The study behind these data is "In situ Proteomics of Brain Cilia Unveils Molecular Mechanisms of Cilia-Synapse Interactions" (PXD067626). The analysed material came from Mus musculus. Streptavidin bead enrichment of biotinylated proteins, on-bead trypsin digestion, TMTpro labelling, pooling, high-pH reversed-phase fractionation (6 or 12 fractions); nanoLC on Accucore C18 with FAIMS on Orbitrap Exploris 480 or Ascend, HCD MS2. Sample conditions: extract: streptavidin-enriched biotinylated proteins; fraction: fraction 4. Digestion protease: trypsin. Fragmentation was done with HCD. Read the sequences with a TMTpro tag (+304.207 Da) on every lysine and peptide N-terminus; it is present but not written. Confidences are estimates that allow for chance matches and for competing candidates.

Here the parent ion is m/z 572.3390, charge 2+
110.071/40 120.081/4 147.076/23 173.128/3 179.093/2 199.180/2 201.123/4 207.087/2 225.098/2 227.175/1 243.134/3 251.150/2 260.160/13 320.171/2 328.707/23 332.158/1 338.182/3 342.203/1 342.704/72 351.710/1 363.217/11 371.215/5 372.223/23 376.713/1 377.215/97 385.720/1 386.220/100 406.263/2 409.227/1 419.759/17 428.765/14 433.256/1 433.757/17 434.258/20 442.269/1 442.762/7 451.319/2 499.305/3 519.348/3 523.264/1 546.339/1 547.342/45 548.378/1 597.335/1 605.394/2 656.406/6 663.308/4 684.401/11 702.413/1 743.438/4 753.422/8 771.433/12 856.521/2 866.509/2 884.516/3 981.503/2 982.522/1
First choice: ELHSILQ
Match confidence: firm
Lower-ranked matches: none
Formula: C45[13C]7H87N11[15N]2O15
Explained intensity: 69%
From protein: Glycerol-3-phosphate dehydrogenase [NAD(+)], cytoplasmic (Gpd1, P13707)
Location: 305-311
Cleavage: one end was not made by the enzyme
Peak identities: 110.071 -> imm. H, 147.076 -> y1, 173.128 -> internal-SI-CO, 199.180 -> internal-IL-CO, 201.123 -> internal-SI, 207.087 -> internal-HS-H2O, 225.098 -> internal-HS, 227.175 -> internal-IL, 243.134 -> y2-NH3, 251.150 -> internal-LH, 260.160 -> y2, 320.171 -> internal-LHS-H2O, 338.182 -> internal-LHS, 377.215 -> b4-H2O++, 386.220 -> b4++, 406.263 -> a1, 433.757 -> b5-H2O++, 434.258 -> b1, 442.269 -> y4-H2O, 442.762 -> b5++, 499.305 -> b6++, 519.348 -> a2, 547.342 -> b2, 597.335 -> y5, 656.406 -> a3, 684.401 -> b3, 743.438 -> a4, 753.422 -> b4-H2O, 771.433 -> b4, 856.521 -> a5, 866.509 -> b5-H2O, 884.516 -> b5